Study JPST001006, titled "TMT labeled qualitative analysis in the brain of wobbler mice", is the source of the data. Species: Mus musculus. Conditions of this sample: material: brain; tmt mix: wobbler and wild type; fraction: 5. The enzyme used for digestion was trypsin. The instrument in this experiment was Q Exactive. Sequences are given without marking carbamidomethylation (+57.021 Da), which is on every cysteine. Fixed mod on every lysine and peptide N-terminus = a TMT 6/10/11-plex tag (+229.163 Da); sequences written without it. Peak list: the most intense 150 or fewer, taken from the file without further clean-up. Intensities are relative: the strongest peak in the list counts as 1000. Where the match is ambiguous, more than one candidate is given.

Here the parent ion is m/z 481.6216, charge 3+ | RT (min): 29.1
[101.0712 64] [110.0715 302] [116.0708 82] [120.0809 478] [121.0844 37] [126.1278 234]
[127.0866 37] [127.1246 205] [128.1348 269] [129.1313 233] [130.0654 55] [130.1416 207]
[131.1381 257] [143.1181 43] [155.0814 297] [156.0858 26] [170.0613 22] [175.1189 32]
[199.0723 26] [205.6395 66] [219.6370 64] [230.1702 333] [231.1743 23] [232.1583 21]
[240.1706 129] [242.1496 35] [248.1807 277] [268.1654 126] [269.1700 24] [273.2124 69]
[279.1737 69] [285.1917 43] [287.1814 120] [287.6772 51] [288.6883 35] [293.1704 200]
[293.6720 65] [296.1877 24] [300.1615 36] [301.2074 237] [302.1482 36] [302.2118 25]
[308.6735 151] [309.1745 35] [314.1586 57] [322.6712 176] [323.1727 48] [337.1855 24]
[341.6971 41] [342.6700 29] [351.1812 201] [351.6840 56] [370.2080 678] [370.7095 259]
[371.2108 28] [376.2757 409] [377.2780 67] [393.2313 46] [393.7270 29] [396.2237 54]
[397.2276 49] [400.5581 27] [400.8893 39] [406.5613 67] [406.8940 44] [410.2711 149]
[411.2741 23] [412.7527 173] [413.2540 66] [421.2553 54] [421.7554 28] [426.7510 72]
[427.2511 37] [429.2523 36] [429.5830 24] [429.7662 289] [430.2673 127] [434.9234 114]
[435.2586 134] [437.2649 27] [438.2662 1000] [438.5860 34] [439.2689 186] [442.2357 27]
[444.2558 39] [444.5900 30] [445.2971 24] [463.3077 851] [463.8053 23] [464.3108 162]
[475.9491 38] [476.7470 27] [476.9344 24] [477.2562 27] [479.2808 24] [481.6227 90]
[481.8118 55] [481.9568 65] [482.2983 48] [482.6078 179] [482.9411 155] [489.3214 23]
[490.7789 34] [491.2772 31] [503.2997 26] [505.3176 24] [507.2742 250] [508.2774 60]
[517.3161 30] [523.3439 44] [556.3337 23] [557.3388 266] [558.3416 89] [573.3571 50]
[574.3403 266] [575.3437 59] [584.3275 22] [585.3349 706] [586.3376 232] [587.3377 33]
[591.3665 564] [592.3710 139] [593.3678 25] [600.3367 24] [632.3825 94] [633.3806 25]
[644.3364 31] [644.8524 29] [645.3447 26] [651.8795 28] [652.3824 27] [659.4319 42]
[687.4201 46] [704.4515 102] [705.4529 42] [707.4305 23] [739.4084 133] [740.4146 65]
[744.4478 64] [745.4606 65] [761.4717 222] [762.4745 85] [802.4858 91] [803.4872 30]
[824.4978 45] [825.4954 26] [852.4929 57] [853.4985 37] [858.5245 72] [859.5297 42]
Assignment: AHFPGLQSK
Estimated confidence: 99%
Other candidates: n/a
PTMs: only the fixed ones; Formula: C61[13C]8H109N15[15N]2O16; Calculated mass: 1441.8447 Da; Mass error: -1.2 ppm; Share of listed intensity explained: 74%; Taxon: Mus musculus; Residues whose order the peaks leave open: none
Labelled peaks: 376.2757 = y1, 463.3077 = y2, 232.1583 = y2++, 591.3665 = y3, 296.1877 = y3++, 704.4515 = y4, 761.4717 = y5, 858.5245 = y6, 429.7662 = y6++, 503.2997 = y7++, 301.2074 = b1, 438.2662 = b2, 219.6370 = b2++, 585.3349 = b3, 293.1704 = b3++, 341.6971 = b4++, 739.4084 = b5, 370.2080 = b5++, 852.4929 = b6, 426.7510 = b6++, 490.7789 = b7++, 445.2971 = y2-H2O, 573.3571 = y3-H2O, 574.3403 = y3-NH3, 287.1814 = y3-H2O++, 287.6772 = y3-NH3++, 687.4201 = y4-NH3, 744.4478 = y5-NH3, 421.2553 = y6-NH3++, 273.2124 = a1, 410.2711 = a2, 557.3388 = a3, 824.4978 = a6, 475.9491 = p-NH3+++, 481.6227 = p+++, 127.0866 = int(PG-CO), 155.0814 = int(PG), 242.1496 = int(LQ), 268.1654 = int(PGL), 302.1482 = int(FPG), 396.2237 = int(PGLQ), 101.0712 = immonium Q, 110.0715 = immonium H, 120.0809 = immonium F, 230.1702 = whole tag, 126.1278 = reporter, 127.1246 = reporter, 128.1348 = reporter, 129.1313 = reporter, 130.1416 = reporter, 131.1381 = reporter, 121.0844 = immonium F isotope, 156.0858 = int(PG) isotope, 231.1743 = whole tag isotope, 269.1700 = int(PGL) isotope, 293.6720 = b3++ isotope, 302.2118 = b1 isotope, 370.7095 = b5++ isotope, 371.2108 = b5++ 2nd isotope, 377.2780 = y1 isotope, 411.2741 = a2 isotope, 421.7554 = y6-NH3++ isotope, 427.2511 = b6++ isotope, 430.2673 = y6++ isotope, 439.2689 = b2 isotope, 464.3108 = y2 isotope, 481.9568 = p+++ isotope, 491.2772 = b7++ isotope, 558.3416 = a3 isotope, 575.3437 = y3-NH3 isotope, 586.3376 = b3 isotope, 587.3377 = b3 2nd isotope, 592.3710 = y3 isotope, 705.4529 = y4 isotope, 740.4146 = b5 isotope, 762.4745 = y5 isotope, 825.4954 = a6 isotope, 853.4985 = b6 isotope, 859.5297 = y6 isotope